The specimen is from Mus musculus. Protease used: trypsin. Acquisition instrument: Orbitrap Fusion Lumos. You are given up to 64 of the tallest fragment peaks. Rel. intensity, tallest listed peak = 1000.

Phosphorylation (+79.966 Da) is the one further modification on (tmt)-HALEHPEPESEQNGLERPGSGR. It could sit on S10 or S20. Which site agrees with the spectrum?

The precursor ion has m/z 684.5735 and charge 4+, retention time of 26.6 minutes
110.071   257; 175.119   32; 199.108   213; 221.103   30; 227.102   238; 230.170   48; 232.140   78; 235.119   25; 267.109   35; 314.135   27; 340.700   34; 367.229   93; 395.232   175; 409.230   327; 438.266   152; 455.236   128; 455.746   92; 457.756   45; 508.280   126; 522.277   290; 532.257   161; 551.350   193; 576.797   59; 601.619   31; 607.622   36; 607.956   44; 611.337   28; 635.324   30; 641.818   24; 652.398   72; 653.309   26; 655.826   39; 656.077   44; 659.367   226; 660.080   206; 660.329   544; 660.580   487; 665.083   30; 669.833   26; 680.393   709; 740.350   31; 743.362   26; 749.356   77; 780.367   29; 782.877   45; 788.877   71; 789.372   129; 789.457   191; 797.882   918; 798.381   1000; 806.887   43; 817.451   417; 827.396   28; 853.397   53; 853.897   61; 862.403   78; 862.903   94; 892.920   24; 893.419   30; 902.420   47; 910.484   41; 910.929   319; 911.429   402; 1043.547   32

The observation of b11 2+ at 743.362 and b14 2+ at 892.920 is consistent with S20 and inconsistent with S10. Localized to S20: (tmt)-HALEHPEPESEQNGLERPGS(ph)GR.

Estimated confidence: almost certain, 99%
What each peak is: 175.119: y1, 232.140: y2, 367.229: b1, 438.266: b2, 551.350: b3, 680.393: b4, 340.700: b4 2+, 817.451: b5, 409.230: b5 2+, 457.756: b6 2+, 1043.547: b7, 522.277: b7 2+, 635.324: b9 2+, 743.362: b11 2+, 892.920: b14 2+, 455.236: y5-H3PO4, 611.337: y6-H3PO4, 910.484: y9-H3PO4, 455.746: y9-H3PO4 2+, 576.797: y11-H3PO4 2+, 749.356: y14-H3PO4 2+, 797.882: y15-H3PO4 2+, 862.403: y16-H3PO4 2+, 910.929: y17-H3PO4 2+, 669.833: b10-H2O 2+, 798.381: b12-H2O 2+, 652.398: a4, 789.457: a5, 660.080: precursor-H3PO4 4+, 199.108: internal-PE-CO, 227.102: internal-PE, 235.119: internal-HP, 267.109: internal-EH, 314.135: internal-PES, 110.071: immonium H, 230.170: cleaved tag, 660.329: precursor-H3PO4 4+ M+1, 660.580: precursor-H3PO4 4+ M+2, 862.903: y16-H3PO4 2+ M+1, 893.419: b14 2+ M+1, 911.429: y17-H3PO4 2+ M+1